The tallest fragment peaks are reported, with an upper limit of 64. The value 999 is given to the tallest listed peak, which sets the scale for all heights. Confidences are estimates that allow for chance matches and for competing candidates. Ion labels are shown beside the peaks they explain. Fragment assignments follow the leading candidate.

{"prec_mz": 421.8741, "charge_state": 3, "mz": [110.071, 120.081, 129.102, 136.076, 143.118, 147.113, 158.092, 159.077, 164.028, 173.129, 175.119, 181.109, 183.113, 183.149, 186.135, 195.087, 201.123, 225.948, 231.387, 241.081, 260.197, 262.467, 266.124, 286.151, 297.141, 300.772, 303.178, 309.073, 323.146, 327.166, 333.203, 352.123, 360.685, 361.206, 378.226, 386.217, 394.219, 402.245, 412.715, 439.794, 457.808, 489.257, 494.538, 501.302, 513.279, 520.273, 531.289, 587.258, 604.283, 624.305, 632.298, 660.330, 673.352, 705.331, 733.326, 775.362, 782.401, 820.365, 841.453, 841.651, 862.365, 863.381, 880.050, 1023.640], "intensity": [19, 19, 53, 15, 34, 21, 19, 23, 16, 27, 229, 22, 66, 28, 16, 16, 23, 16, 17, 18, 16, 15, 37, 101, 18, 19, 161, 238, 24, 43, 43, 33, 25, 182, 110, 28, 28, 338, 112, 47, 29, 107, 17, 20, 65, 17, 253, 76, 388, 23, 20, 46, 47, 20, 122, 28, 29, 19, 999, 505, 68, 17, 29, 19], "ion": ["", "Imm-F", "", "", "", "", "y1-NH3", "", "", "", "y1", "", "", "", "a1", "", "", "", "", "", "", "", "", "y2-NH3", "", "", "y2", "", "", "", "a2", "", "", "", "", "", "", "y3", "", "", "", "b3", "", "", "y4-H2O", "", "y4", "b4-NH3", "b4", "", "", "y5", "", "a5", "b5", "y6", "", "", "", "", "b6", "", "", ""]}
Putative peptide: [Carbamidomethyl]-RFQDEEVQR, probability 0.70
Measured neutral mass: 1262.600 Da

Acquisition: Digested with trypsin. The mass spectrometer was Orbitrap Fusion Lumos. These are deconvoluted peaks, so an ion of higher charge, the precursor included, can appear at its 1+ m/z.